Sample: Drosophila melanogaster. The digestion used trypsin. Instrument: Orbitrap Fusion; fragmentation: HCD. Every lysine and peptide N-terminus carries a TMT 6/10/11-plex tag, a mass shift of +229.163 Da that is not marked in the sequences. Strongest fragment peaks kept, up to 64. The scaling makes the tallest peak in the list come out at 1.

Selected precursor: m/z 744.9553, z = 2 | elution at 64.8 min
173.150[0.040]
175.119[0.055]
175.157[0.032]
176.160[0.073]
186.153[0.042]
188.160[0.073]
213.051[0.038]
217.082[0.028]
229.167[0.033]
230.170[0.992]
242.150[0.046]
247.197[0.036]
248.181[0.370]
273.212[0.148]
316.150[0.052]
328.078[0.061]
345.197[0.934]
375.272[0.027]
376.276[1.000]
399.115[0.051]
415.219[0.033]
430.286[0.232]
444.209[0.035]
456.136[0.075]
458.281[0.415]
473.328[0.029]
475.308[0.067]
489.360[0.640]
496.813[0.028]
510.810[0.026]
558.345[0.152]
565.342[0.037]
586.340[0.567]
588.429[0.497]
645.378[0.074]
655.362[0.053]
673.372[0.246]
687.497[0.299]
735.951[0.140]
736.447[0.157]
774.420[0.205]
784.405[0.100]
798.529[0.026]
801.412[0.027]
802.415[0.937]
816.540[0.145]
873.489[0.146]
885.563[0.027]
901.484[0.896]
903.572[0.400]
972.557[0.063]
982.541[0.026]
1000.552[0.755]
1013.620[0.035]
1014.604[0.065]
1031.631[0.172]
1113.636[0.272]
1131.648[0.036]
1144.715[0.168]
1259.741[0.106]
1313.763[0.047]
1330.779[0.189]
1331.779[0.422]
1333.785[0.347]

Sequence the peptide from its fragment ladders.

Precursor m/z 744.9553, charge 2+, neutral mass 1487.896 Da.

Starting from water plus a proton (19.018), the y series reads from the C-terminus:
y1 376.276: +357.258 = K(+229.16)
y2 489.360: +113.084 = L/I
y3 588.429: +99.069 = V
y4 687.497: +99.068 = V
y5 816.540: +129.043 = E
y6 903.572: +87.032 = S
y7 1031.631: +128.059 = Q
y8 1144.715: +113.084 = L/I
From the last y ion up to MH+: 344.19 = D with the terminal +229.16

b ladder from the N-terminus, baseline proton = 1.007:
b1 345.197: +344.190 = D with the terminal +229.16
b2 458.281: +113.084 = L/I
b3 586.340: +128.059 = Q
b4 673.372: +87.032 = S
b5 802.415: +129.043 = E
b6 901.484: +99.069 = V
b7 1000.552: +99.068 = V
b8 1113.636: +113.084 = L/I
Delta (MH+ - H2O - last b): 357.26 = K(+229.16)

matched_peptide = DLQSEVVIK; calculated_mass = 1487.896 Da. The masses do not tell L from I, so that choice is not read from the ladders.

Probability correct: 99%
Annotation: int SE = 217.08; tag ion = 230.17; int LQ = 242.15; int SEV = 316.15; b1 = 345.20; y1 = 376.28; int SEVV = 415.22; a2 = 430.29; int QSEV = 444.21; b2 = 458.28; y2 = 489.36; a3 = 558.35; b3 = 586.34; y3 = 588.43; a4 = 645.38; b4-H2O = 655.36; b4 = 673.37; y4 = 687.50; parent-H2O²⁺ = 735.95; parent-NH3²⁺ = 736.45; a5 = 774.42; b5-H2O = 784.41; y5-H2O = 798.53; b5 = 802.42; y5 = 816.54; a6 = 873.49; y6-H2O = 885.56; b6 = 901.48; y6 = 903.57; a7 = 972.56; b7-H2O = 982.54; b7 = 1000.55; y7-H2O = 1013.62; y7-NH3 = 1014.60; y7 = 1031.63; b8 = 1113.64; y8 = 1144.72